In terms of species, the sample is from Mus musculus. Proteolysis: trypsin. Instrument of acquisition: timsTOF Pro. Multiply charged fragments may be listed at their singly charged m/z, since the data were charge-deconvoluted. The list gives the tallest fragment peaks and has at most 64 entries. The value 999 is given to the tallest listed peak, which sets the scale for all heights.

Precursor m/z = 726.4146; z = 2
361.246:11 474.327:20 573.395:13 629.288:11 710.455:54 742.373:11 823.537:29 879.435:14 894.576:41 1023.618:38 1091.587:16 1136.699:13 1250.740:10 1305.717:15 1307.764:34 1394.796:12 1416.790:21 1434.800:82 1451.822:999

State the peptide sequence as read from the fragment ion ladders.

Precursor m/z 726.4146 at 2+ works out to 1450.815 Da neutral mass.

Reading from the C-terminal end, the y series starts at water plus a proton (19.018):
y 361.246: +342.228 = a gap that this step does not resolve
y 474.327: +113.081 = L/I
y 573.395: +99.068 = V
y 710.455: +137.060 = H
y 823.537: +113.082 = L/I
y 894.576: +71.039 = A
y 1023.618: +129.042 = E
y 1136.699: +113.081 = L/I
y 1250.740: +114.041 = N
y 1307.764: +57.024 = G
y 1394.796: +87.032 = S
Spacing between the final y ion and MH+: 57.03 = G

From the N-terminus, the b series, with one proton (1.007) as its origin:
b 629.288: +628.281 = a gap that this step does not resolve
b 742.373: +113.085 = L/I
b 879.435: +137.062 = H
b 1091.587: +212.152 = a mass that would fit L/I + V
b 1305.717: +214.130 = a mass that would fit L/I + T
Delta (MH+ - H2O - last b): 128.09 = K

So far the sequence reads GSGNLEALHVL[214.130 Da]K, with masses in place of the unread parts. Any L could be I.

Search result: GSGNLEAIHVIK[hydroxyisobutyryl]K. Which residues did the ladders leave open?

- K[hydroxyisobutyryl]: calculated 214.132, observed 214.130
Whole peptide: calculated 1450.814 Da, measured 1450.815.

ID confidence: 0.90
What each peak is: 1451.822 -> p, 710.455 -> y5, 894.576 -> y7, 1023.618 -> y8, 1307.764 -> y11, 823.537 -> y6, 474.327 -> y3, 1091.587 -> b11, 1305.717 -> b12, 879.435 -> b9, 573.395 -> y4, 1136.699 -> y9, 1394.796 -> y12, 742.373 -> b8, 629.288 -> b7, 361.246 -> y2, 1250.740 -> y10